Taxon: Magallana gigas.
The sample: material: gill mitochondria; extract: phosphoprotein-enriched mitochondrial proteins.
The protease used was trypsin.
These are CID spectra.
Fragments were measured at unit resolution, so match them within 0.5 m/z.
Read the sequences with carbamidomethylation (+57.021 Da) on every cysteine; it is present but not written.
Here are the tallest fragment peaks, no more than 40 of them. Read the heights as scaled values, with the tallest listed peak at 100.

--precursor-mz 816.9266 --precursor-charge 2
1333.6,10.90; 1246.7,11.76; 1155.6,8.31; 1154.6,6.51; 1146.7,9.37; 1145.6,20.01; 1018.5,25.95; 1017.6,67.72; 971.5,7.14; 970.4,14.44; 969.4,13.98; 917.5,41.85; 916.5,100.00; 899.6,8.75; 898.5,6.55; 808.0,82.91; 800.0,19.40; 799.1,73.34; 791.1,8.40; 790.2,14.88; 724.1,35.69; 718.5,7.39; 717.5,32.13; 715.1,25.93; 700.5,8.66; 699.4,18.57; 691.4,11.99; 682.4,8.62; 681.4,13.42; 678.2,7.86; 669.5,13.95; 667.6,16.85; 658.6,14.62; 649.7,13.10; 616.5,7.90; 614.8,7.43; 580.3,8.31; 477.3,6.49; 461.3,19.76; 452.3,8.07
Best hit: SVLSTQTPQTESNLK, confident
Formula: C68H117N19O27 | Monoisotopic mass: 1631.8366 Da | Cleavages seen: 8 of 14 | From protein: Fibropellin-1 (A0A8W8JHD7) | Organism: Magallana gigas | Order not fixed by the main ion series: S1-V2, P8-Q9, T10-E11, S12-K15
Annotated peaks: 461.3 -> y4, 691.4 -> y6 +TE, 916.5 -> y8 +PQ, 1017.6 -> y9 +T, 1145.6 -> y10 +Q, 1246.7 -> y11 +T, 1333.6 -> y12 +S, 667.6 -> y12^2+, 724.1 -> y13^2+ +L, 616.5 -> b6, 717.5 -> b7 +T, 898.5 -> y8-18, 899.6 -> y8-17, 614.8 -> y11-18^2+, 658.6 -> y12-18^2+, 715.1 -> y13-18^2+, 699.4 -> b7-18, 1154.6 -> b11-18, 1155.6 -> b11-17, 808.0 -> precursor-18^2+, 700.5 -> b7-18 M+1, 718.5 -> b7 M+1, 917.5 -> y8 M+1, 1018.5 -> y9 M+1, 1146.7 -> y10 M+1